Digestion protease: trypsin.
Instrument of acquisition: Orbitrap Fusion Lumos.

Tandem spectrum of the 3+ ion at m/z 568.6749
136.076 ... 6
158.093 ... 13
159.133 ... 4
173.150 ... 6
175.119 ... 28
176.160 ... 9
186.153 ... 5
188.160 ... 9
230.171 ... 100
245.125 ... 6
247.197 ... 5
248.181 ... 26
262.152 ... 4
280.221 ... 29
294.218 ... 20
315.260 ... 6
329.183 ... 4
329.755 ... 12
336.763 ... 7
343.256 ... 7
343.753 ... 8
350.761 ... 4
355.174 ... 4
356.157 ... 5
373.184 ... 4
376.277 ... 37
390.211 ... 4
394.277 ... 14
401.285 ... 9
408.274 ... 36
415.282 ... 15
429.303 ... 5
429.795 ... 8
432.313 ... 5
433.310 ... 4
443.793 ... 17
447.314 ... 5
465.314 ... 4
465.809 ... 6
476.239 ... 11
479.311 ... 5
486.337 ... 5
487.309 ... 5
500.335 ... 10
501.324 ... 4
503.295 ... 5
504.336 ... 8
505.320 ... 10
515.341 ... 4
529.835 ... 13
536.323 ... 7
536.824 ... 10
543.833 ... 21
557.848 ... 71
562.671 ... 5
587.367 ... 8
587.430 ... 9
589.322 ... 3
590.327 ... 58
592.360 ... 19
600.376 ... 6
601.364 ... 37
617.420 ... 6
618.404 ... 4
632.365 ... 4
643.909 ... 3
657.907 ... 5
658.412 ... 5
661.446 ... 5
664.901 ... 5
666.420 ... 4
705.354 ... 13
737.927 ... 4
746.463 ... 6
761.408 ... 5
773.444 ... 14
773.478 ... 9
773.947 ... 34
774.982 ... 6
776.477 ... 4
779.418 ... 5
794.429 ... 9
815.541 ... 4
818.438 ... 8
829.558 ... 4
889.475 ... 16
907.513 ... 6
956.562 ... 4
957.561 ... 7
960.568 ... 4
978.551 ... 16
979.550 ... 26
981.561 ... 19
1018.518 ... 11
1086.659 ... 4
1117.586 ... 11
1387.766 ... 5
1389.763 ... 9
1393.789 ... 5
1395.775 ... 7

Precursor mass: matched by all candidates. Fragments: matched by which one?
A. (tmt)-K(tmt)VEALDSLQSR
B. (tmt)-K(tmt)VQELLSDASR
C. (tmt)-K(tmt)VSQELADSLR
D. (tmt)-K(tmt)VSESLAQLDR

Candidate A, (tmt)-K(tmt)VEALDSLQSR. Per candidate, the matched b and y ions number 20 for A, 8 for B, 6 for C and 7 for D.

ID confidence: very high
Peak annotations: 158.093 y1-NH3, 175.119 y1, 230.171 whole tag, 245.125 y2-NH3, 262.152 y2, 294.218 b1 2+, 329.183 int(SLQ), 343.753 b2 2+, 373.184 y3-NH3, 390.211 y3, 408.274 b3 2+, 443.793 b4 2+, 500.335 b5 2+, 503.295 y4, 557.848 b6 2+, 562.671 parent-H2O 3+, 587.430 b1, 590.327 y5, 592.360 b7-H2O 2+, 601.364 b7 2+, 657.907 b8 2+, 658.412 b8 2+ isotope, 705.354 y6, 815.541 b3, 818.438 y7, 889.475 y8, 1018.518 y9, 1117.586 y10
Likely co-fragmented peptide: (tmt)-K(tmt)LEEQLEK(tmt), charge 3, m/z 568.69; its peaks: 376.277 y1, 505.320 y2, 618.404 y3, 746.463 y4, 829.558 b3, 1086.659 b5